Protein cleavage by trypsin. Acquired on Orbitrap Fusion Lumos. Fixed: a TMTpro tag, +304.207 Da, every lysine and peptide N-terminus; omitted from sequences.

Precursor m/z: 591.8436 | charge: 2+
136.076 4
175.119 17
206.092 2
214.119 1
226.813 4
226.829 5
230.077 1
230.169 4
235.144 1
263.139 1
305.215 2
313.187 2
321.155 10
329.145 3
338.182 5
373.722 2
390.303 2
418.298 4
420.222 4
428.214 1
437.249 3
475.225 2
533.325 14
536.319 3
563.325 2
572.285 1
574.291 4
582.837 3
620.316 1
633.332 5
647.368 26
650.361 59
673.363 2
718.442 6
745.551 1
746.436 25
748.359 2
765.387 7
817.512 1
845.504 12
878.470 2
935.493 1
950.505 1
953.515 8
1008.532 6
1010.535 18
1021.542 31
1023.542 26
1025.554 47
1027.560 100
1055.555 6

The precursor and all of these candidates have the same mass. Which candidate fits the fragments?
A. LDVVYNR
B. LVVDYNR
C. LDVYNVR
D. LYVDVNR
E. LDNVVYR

Answer: E

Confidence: 99%
Assignments:
Imm-Y: 136.08
y1: 175.12
int(NV): 214.12
int(DN): 230.08
int(VY-CO): 235.14
int(VY): 263.14
cleaved tag: 305.22
int(NVV): 313.19
y2-NH3: 321.16
int(DNV): 329.15
y2: 338.18
a1: 390.30
b1: 418.30
y3-NH3: 420.22
int(DNVV): 428.21
y3: 437.25
b2: 533.33
y4: 536.32
p-H2O++: 582.84
y5-NH3: 633.33
b3: 647.37
y5: 650.36
a4: 718.44
b4: 746.44
y6-NH3: 748.36
y6: 765.39
a5: 817.51
b5: 845.50